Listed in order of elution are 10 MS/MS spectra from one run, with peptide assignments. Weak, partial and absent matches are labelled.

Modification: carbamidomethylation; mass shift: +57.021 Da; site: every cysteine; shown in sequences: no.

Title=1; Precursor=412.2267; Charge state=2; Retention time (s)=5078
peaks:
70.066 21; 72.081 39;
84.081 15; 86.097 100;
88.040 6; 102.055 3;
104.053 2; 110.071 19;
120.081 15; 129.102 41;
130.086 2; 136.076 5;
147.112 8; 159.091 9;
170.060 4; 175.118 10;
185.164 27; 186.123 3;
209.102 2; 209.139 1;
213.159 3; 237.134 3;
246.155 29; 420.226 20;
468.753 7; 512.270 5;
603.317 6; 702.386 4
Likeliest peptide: no peptide assigned

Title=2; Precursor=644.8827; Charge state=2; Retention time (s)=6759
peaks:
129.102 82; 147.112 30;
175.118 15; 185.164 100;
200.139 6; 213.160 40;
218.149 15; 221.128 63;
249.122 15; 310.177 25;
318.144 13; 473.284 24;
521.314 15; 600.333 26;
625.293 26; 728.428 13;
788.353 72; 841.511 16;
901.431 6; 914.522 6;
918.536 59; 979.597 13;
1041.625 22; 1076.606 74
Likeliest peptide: LVGTPIRIEYK - very likely, 85%
Monoisotopic mass: 1287.7551 Da
What each peak is:
* 185.16 = a2
* 129.10 = y1-H2O
* 1076.61 = y9
* 918.54 = y7
* 213.16 = b2
* 147.11 = y1
* 310.18 = y2
* 979.60 = b9
Likely also present: TFSIIKPDAVAK [z=2] - y2 218.15, b2 249.12, y6 600.33, y7 728.43, y8 841.51, y10 1041.63

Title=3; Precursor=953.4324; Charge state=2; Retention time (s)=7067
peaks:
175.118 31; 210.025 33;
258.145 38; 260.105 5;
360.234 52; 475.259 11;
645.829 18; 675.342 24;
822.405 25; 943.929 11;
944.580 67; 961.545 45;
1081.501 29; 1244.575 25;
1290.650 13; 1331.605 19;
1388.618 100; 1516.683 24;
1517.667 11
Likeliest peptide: VGTMQGSYQMFAEDGKR as its M+1 isotope - very likely, 90%
Monoisotopic mass: 1903.8557 Da
What each peak is:
* 1388.62 = y12
* 360.23 = y3
* 258.15 = b3
* 175.12 = y1
* 1081.50 = y9
* 1244.58 = y10
* 822.41 = y7
* 1516.68 = y13
* 675.34 = y6
* 1331.61 = y11
* 475.26 = y4
* 943.93 = precursor-H2O²⁺
* 260.11 = internal-MQ

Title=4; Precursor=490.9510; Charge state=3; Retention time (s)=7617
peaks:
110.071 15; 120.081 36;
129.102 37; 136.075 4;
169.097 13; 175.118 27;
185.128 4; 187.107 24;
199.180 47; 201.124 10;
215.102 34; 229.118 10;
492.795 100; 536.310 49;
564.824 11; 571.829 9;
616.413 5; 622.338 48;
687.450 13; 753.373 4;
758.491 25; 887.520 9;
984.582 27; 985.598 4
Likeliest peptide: VDLASPEAASILKR as its M+1 isotope - very likely, 90%
Monoisotopic mass: 1468.8249 Da
What each peak is:
* 492.80 = y9²⁺
* 536.31 = y10²⁺
* 215.10 = b2
* 984.58 = y9
* 175.12 = y1
* 758.49 = y7
* 187.11 = a2
* 687.45 = y6
* 229.12 = internal-DL
* 201.12 = internal-SI
* 571.83 = y11²⁺
* 616.41 = y5
* 185.13 = internal-LA

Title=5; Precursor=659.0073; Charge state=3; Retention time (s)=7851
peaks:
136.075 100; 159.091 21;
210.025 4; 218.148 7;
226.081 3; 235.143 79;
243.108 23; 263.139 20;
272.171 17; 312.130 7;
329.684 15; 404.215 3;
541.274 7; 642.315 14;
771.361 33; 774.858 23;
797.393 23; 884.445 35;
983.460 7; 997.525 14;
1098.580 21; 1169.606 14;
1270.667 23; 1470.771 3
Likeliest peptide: VYNQSLTATLIETHGEAK - near certain, 98%
Monoisotopic mass: 1974.0058 Da
What each peak is:
* 136.08 = Imm-Y
* 235.14 = a2
* 884.45 = y8
* 771.36 = y7
* 1270.67 = y12
* 243.11 = internal-NQ
* 1098.58 = y10
* 263.14 = b2
* 642.32 = y6
* 1169.61 = y11
* 997.53 = y9
* 541.27 = y5
* 218.15 = y2
* 1470.77 = y14
* 404.22 = y4

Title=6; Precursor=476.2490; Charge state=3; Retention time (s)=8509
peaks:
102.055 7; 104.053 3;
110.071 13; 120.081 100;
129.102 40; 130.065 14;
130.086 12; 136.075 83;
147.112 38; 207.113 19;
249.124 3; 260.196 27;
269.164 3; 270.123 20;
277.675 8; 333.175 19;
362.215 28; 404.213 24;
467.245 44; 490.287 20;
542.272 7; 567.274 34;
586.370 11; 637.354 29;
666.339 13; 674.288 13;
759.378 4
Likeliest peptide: TFVENLRYAADK - very likely, 90%
Monoisotopic mass: 1425.7252 Da
What each peak is:
* 120.08 = Imm-F
* 136.08 = Imm-Y
* 467.25 = y8-NH3²⁺
* 129.10 = y1-H2O
* 147.11 = y1
* 567.27 = y5
* 404.21 = y4
* 333.18 = y3
* 130.09 = y1-NH3
* 102.06 = Imm-E
* 249.12 = b2

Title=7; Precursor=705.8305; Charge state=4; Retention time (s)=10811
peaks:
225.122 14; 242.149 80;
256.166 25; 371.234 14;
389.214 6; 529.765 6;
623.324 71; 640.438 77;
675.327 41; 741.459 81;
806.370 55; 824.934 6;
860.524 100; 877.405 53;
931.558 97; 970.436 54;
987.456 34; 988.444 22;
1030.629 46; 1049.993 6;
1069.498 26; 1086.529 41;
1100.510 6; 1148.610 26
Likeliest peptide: LQYGCTWVNTHFMLVSEMPHGGQK - toss-up, 60%
What each peak is:
* 242.15 = b2
* 623.32 = y6
* 970.44 = y9
* 1069.50 = y10
* 225.12 = b2-NH3
* 389.21 = y4

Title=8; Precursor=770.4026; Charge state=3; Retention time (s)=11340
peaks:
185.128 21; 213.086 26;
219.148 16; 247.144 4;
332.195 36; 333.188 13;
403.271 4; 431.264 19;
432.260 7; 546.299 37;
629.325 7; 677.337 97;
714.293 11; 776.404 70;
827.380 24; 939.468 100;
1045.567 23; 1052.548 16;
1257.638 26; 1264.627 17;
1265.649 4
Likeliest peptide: LAFVLSKDGNPDIYVMNVASR - very likely, 95%
Monoisotopic mass: 2308.1886 Da
What each peak is:
* 939.47 = y8
* 677.34 = y6
* 776.40 = y7
* 546.30 = y5
* 332.20 = b3
* 1257.64 = b12
* 213.09 = internal-PD
* 1045.57 = b10
* 185.13 = b2
* 431.26 = b4
* 1264.63 = y11
* 219.15 = internal-FV-CO
* 1052.55 = y9
* 333.19 = y3
* 432.26 = y4
* 629.33 = b12²⁺
* 403.27 = a4
* 247.14 = internal-FV

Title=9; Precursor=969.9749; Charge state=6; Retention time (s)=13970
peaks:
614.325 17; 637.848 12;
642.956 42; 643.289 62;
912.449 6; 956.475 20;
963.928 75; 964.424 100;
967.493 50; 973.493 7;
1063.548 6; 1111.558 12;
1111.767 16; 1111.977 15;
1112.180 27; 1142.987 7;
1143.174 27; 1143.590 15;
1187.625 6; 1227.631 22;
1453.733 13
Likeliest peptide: unidentified

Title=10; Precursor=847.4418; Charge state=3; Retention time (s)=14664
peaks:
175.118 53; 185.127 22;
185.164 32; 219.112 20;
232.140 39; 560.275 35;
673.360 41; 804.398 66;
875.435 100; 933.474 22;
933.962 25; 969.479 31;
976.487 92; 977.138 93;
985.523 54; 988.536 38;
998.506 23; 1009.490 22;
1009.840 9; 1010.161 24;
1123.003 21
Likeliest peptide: AFAFAEQFGVKDAAVLAMLNVDGR - very likely, 90%
Monoisotopic mass: 2539.2893 Da
What each peak is:
* 875.44 = y8
* 804.40 = y7
* 175.12 = y1
* 673.36 = y6
* 232.14 = y2
* 560.28 = y5
* 185.13 = internal-LA
* 219.11 = b2

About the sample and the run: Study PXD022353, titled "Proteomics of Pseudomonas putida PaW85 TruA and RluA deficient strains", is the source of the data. Biological source: Pseudomonas putida KT2440. Experimental condition: strain: PaW85 (KT2440 isogenic); material: whole cells; genotype: rluA deletion; medium: M9 glucose + casamino acids; time: mid-log phase. Digested with trypsin. MS instrument: LTQ Orbitrap XL.